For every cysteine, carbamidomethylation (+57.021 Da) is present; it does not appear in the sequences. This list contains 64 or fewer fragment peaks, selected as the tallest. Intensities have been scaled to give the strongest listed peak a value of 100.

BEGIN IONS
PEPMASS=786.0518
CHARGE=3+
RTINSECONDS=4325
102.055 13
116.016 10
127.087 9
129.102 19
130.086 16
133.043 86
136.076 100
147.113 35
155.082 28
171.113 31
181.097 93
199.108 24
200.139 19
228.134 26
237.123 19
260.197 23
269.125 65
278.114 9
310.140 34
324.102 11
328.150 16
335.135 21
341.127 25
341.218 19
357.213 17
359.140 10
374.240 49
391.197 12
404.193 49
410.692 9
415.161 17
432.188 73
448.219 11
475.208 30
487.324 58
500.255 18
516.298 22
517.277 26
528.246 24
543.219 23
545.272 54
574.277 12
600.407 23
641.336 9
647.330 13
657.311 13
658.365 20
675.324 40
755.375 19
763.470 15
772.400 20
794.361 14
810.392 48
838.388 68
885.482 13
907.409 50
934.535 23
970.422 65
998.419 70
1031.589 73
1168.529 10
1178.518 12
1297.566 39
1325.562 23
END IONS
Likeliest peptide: GTCRVTYCPTEPGNYIINIK (prob. 99%)
Formula: C102H162N28O32S2 | Calculated monoisotopic mass: 2355.1351 Da | Bond coverage: 13 of 19 | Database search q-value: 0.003 | Peptide ends: one end was not made by the enzyme | Order not shown by the fragments: G1-R4, P9-E11, G13-N14
Interpreted peaks: 102.055 E immonium, 129.102 y1-H2O+, 130.086 y1-NH3+, 133.043 C(cam) immonium, 136.076 Y immonium, 147.113 y1+, 260.197 y2+, 269.125 internal-PGN, 310.140 internal-PTE-H2O, 328.150 internal-PTE, 335.135 internal-GNY, 341.127 internal-CPT-H2O, 341.218 internal-IIN, 357.213 y3-NH3+, 359.140 internal-CPT, 374.240 y3+, 391.197 internal-NYI, 410.692 b7-H2O++, 432.188 internal-PGNY, 448.219 internal-GNYI, 475.208 b4+, 487.324 y4+, 516.298 y9++, 545.272 internal-PGNYI, 574.277 b5+, 600.407 y5+, 647.330 a6+, 657.311 b6-H2O+, 675.324 b6+, 763.470 y6+, 810.392 a7+, 838.388 b7+, 934.535 y8+, 970.422 a8+, 998.419 b8+, 1031.589 y9+, 1178.518 b10-H2O+, 1297.566 a11+, 1325.562 b11+

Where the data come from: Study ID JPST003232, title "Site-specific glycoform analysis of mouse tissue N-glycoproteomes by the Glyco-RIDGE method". The sample was taken from Mus musculus. Experimental condition: material: stomach. Proteins were cut into peptides with trypsin. Acquisition was done on LTQ Orbitrap Velos.